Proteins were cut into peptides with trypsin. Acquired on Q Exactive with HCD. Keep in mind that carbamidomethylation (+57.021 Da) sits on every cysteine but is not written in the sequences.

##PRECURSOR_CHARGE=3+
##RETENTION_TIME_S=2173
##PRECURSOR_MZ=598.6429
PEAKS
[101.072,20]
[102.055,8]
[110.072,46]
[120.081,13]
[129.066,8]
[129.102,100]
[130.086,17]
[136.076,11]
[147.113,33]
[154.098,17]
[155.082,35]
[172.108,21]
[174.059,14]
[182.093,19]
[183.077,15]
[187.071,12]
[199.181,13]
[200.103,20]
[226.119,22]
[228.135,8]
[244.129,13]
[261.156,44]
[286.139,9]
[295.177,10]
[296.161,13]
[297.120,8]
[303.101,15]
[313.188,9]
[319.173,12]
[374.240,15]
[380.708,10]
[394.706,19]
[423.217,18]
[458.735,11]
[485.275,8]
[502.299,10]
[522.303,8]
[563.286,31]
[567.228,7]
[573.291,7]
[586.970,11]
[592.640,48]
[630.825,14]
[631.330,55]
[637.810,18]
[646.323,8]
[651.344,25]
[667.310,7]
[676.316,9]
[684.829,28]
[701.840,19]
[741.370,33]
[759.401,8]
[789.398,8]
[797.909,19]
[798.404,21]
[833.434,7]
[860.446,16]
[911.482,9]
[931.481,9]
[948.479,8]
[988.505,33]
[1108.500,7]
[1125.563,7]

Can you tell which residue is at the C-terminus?
K (lysine).

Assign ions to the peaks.
147.11 is y1 +K; 261.16 is y2 +N; 374.24 is y3 +L; 502.30 is y4 +Q; 759.40 is y6 +QE; 860.45 is y7 +T; 931.48 is y8 +A; 988.51 is y9 +G; 1125.56 is y10 +H; 563.29 is y10 2+; 684.83 is y12 2+ +NE; 741.37 is y13 2+ +L; 797.91 is y14 2+ +L; 833.43 is y15 2+ +A; 200.10 is b2 +QA; 313.19 is b3 +L; 129.10 is y1-H2O; 130.09 is y1-NH3; 244.13 is y2-NH3; 485.28 is y4-NH3; 676.32 is y12-NH3 2+; 182.09 is b2-H2O; 183.08 is b2-NH3; 295.18 is b3-H2O; 296.16 is b3-NH3; 522.30 is b5-H2O; 651.34 is b6-H2O; 789.40 is b7-NH3; 394.71 is b7-H2O 2+; 423.22 is b8-H2O 2+; 458.74 is b9-H2O 2+; 573.29 is b11-H2O 2+; 637.81 is b12-H2O 2+; 701.84 is b13-H2O 2+; 101.07 is a1; 172.11 is a2; 592.64 is parent-H2O 3+; 129.07 is GA internal; 228.14 is LN internal; 102.06 is immonium E; 110.07 is immonium H; 798.40 is y14 2+ iso1

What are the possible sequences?
* QALLNEHGATQEQLNK (99%)